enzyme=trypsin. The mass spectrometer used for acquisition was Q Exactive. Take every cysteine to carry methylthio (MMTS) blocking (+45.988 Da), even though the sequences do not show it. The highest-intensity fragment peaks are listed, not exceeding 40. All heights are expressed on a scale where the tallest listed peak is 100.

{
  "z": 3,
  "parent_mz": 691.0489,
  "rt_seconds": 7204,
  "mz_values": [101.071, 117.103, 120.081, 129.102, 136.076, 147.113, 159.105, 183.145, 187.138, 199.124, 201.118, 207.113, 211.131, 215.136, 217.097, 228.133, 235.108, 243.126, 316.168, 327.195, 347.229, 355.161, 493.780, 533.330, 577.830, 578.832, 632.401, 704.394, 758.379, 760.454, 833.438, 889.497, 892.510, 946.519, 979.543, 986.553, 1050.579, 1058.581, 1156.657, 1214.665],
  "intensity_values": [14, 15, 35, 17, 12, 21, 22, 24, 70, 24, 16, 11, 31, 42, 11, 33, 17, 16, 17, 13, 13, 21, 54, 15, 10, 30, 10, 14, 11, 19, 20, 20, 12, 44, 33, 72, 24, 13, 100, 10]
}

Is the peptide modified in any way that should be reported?
No modifications to list.

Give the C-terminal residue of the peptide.
Lysine (K).

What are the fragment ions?
| m/z | ion |
|---|---|
| 147.113 | y1 +K |
| 347.229 | y3 +SL |
| 533.330 | y5 +SV |
| 632.401 | y6 +V |
| 760.454 | y7 +Q |
| 889.497 | y8 +E |
| 986.553 | y9 +P |
| 493.780 | y9²⁺ |
| 1214.665 | y11 +DI |
| 215.136 | b2 +TI |
| 129.102 | y1-H2O |
| 355.161 | int PEQ |
| 101.071 | immonium Q |

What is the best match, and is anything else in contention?
TILSNQTVDIPEQVSVSLK
Match confidence: secure

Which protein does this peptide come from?
Large ribosomal subunit protein uL6 (RPL9, A0A1D5NVI1), residues 3 to 21.

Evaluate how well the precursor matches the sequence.
We calculate m/z 691.0476, so the error is +1.9 ppm.